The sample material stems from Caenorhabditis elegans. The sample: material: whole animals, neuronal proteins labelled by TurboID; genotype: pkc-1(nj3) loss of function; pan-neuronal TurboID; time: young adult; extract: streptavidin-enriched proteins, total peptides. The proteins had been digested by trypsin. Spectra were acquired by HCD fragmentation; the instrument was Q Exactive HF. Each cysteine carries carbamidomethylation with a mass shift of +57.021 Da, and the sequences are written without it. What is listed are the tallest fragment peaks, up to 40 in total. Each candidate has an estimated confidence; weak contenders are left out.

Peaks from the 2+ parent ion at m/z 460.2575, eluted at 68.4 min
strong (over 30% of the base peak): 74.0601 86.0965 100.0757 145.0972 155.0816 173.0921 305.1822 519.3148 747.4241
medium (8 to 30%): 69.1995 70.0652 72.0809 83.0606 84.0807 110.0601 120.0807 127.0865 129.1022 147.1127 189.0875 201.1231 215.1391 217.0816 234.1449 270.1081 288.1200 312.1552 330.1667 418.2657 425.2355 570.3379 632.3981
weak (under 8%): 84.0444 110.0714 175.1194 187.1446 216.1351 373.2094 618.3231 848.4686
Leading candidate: ATDLTLASK (99%)
Modified residues: none
Theoretical neutral mass: 918.5022 Da
Precursor error: -1.9 ppm
Explained intensity: 73%
Cleavages seen: 8 of 8
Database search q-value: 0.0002
Precursor neutral mass: 918.500 Da
Order not fixed by the main ion series: none
Explained peaks:
mz,ion
147.1127,y1
234.1449,y2
305.1822,y3
418.2657,y4
519.3148,y5
632.3981,y6
747.4241,y7
848.4686,y8
173.0921,b2
288.1200,b3
129.1022,y1-H2O
216.1351,y2-H2O
201.1231,y4-NH3²⁺
155.0816,b2-H2O
270.1081,b3-H2O
145.0972,a2
187.1446,internal-LT-CO
189.0875,internal-TD-CO
215.1391,internal-LT
217.0816,internal-TD
312.1552,internal-TDL-H2O
330.1667,internal-TDL
373.2094,internal-TLAS
74.0601,immonium T
84.0807,immonium K-NH3
86.0965,immonium L/I